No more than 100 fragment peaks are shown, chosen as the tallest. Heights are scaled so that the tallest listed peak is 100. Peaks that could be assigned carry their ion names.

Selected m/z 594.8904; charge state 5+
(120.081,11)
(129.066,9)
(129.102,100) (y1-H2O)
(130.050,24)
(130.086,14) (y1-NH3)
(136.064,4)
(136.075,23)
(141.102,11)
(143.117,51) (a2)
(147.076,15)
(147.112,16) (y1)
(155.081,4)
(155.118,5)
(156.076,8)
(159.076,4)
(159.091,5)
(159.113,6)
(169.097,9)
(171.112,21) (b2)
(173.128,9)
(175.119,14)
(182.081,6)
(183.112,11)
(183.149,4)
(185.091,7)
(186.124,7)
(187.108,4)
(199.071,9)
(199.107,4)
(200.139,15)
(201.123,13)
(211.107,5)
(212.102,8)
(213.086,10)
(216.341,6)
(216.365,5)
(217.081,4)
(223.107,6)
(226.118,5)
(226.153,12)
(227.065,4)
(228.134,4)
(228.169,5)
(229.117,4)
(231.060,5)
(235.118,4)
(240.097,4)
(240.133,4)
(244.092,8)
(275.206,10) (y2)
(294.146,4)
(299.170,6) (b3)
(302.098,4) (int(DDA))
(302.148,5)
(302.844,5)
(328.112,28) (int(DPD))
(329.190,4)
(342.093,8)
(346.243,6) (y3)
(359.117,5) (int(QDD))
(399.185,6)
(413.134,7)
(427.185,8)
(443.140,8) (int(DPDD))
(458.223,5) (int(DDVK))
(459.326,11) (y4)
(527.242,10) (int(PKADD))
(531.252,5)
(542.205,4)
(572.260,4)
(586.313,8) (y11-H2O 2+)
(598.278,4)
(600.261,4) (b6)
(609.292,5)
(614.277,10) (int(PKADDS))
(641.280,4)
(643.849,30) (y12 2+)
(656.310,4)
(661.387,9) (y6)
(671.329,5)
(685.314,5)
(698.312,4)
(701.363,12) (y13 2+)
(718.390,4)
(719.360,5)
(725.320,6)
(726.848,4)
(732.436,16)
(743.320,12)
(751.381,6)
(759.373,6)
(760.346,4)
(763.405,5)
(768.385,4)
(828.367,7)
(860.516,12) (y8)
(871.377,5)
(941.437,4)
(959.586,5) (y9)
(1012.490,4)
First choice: AVQDDAPKADDSEQVDPDDVKASDLAKK, 90%
Mass error: +1.8 ppm | Cleavages seen: 12 of 27 | Source protein: Hsp90 chaperone protein kinase-targeting subunit (CNMCM8927_002196, A0AAN5YGD4) | Residues: 219-246

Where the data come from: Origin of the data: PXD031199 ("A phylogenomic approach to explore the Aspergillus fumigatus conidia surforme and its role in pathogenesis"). Recorded for this sample: material: conidial surface peptides (trypsin shaving); medium: potato dextrose agar. Proteins were cut into peptides with trypsin. MS instrument: Q Exactive HF.